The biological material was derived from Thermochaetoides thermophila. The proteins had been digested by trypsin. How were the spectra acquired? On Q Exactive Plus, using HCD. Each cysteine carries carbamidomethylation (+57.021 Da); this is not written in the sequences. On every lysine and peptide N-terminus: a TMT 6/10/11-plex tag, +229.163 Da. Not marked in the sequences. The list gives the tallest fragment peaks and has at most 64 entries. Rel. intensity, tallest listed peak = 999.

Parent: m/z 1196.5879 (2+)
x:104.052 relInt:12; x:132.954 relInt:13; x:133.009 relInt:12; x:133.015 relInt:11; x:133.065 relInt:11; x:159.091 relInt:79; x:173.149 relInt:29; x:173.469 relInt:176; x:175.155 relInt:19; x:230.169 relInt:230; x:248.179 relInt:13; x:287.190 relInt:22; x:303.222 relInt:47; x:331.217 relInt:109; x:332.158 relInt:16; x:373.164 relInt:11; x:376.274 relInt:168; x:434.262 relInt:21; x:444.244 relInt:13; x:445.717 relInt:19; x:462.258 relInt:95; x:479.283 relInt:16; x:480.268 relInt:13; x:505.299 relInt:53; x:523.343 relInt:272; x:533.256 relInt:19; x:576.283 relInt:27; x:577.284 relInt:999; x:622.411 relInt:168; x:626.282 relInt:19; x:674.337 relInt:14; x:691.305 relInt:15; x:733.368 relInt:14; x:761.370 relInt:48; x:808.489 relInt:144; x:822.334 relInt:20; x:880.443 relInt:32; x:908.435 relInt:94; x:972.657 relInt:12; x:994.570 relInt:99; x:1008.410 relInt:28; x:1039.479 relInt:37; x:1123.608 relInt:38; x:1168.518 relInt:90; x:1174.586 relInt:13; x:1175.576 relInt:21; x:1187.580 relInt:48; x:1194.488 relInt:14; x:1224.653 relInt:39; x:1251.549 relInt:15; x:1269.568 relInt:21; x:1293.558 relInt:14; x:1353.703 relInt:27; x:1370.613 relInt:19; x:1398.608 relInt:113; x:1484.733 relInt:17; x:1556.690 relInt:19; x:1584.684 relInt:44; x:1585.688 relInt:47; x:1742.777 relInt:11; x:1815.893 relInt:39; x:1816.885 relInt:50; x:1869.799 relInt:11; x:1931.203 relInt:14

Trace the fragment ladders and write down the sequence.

The precursor, m/z 1196.5879 with charge state 2+, has neutral mass 2391.161 Da.

From the C-terminus, the y series, with water plus one proton (19.018) as its origin:
y1 376.274: +357.256 = K(+229.16)
y2 523.343: +147.069 = F
y3 622.411: +99.068 = V
y4 808.489: +186.078 = W
y5 994.570: +186.081 = W
y6 1123.608: +129.038 = E
y7 1224.653: +101.045 = T
y8 1353.703: +129.050 = E
y9 1484.733: +131.030 = M
y? 1815.893: +331.160 = residues not identified by this step
Between the last y ion and the whole peptide (MH+): 576.28 = residues not identified by this step

Stepping through the b ions from the N-terminus, beginning from a proton (1.007):
b1 331.217: +330.210 = T with the terminal +229.16
b2 462.258: +131.041 = M
b3 577.284: +115.026 = D
b4 674.337: +97.053 = P
b5 761.370: +87.033 = S
b6 908.435: +147.065 = F
b7 1039.479: +131.044 = M
b8 1168.518: +129.039 = E
b9 1269.568: +101.050 = T
b10 1398.608: +129.040 = E
b11 1584.684: +186.076 = W

The sequence assigned to this spectrum is TMDPSFMETEWWVFK, and its computed mass is 2391.169 Da.

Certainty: 99%
Peak assignments: 104.052 = Imm-M | 159.091 = Imm-W | 230.169 = intact tag | 303.222 = a1 | 331.217 = b1 | 332.158 = PSF internal | 373.164 = WW internal | 376.274 = y1 | 434.262 = a2 | 444.244 = b2-H2O | 462.258 = b2 | 523.343 = y2 | 577.284 = b3 | 622.411 = y3 | 674.337 = b4 | 761.370 = b5 | 808.489 = y4 | 880.443 = a6 | 908.435 = b6 | 994.570 = y5 | 1039.479 = b7 | 1123.608 = y6 | 1168.518 = b8 | 1187.580 = p-H2O²⁺ | 1224.653 = y7 | 1251.549 = b9-H2O | 1269.568 = b9 | 1353.703 = y8 | 1370.613 = a10 | 1398.608 = b10 | 1484.733 = y9 | 1556.690 = a11 | 1584.684 = b11 | 1585.688 = b11 isotope | 1815.893 = y12 | 1816.885 = y12 isotope